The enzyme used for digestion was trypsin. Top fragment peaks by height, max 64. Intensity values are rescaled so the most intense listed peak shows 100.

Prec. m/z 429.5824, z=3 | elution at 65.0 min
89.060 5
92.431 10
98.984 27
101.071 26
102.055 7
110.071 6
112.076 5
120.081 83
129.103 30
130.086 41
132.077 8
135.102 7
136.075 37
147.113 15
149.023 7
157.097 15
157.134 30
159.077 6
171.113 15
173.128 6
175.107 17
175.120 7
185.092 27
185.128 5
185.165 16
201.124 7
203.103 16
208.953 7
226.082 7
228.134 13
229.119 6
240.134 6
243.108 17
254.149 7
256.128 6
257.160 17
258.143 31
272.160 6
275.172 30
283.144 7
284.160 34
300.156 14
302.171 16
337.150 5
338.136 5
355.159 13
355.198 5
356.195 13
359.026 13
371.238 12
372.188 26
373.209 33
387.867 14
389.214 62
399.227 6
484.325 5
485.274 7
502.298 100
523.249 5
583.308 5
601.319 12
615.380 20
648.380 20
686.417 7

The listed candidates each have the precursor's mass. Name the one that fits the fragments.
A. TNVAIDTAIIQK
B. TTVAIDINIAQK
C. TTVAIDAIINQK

C
Compare the matched b and y ions: 2 for A, 7 for B and 10 for C.

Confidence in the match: 99%
What each peak is:
- 101.071: Q immonium
- 129.103: y1-H2O
- 130.086: y1-NH3
- 147.113: y1
- 157.134: internal-AI-CO
- 171.113: internal-VA
- 173.128: internal-TV-CO
- 175.107: a2
- 185.092: b2-H2O
- 185.128: internal-AI
- 201.124: internal-TV
- 203.103: b2
- 228.134: internal-IN
- 229.119: internal-ID
- 243.108: internal-NQ
- 254.149: internal-TVA-H2O
- 257.160: y2-H2O
- 258.143: y2-NH3
- 272.160: internal-TVA
- 275.172: y2
- 284.160: b3-H2O
- 300.156: internal-AID
- 302.171: b3
- 355.198: b4-H2O
- 356.195: internal-INQ
- 372.188: y3-NH3
- 373.209: b4
- 389.214: y3
- 399.227: internal-VAID
- 485.274: y4-NH3
- 502.298: y4
- 583.308: b6-H2O
- 601.319: b6
- 615.380: y5
- 686.417: y6